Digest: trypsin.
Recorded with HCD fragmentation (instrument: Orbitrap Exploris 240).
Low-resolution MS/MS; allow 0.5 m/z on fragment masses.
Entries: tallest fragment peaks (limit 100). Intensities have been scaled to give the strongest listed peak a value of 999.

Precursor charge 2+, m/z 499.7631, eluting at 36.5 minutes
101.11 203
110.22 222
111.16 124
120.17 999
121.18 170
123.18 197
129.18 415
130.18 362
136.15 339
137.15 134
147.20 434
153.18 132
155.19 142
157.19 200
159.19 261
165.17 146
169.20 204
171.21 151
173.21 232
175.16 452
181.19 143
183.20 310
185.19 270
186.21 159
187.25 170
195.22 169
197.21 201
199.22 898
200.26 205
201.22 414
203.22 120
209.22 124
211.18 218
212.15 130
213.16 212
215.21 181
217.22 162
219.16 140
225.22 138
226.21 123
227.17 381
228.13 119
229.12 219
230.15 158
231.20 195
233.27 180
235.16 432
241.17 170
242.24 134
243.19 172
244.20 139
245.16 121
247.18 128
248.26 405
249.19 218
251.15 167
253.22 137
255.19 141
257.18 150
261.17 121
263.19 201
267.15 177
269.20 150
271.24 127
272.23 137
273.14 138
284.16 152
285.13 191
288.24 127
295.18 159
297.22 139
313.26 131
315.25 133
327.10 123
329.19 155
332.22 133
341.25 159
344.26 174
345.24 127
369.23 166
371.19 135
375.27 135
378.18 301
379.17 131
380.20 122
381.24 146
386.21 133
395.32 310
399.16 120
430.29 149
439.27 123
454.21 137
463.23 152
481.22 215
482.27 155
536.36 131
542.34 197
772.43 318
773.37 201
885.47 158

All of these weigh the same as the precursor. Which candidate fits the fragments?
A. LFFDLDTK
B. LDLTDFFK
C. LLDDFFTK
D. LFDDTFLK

C, sequence LLDDFFTK.

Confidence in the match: very strong
Fragment matches:
147.20,y1
248.26,y2
395.32,y3
542.34,y4
772.43,y6
885.47,y7
227.17,b2
129.18,y1-H2O
231.20,y2-NH3
209.22,b2-H2O
439.27,b4-H2O
199.22,a2
120.17,F immonium
773.37,y6+i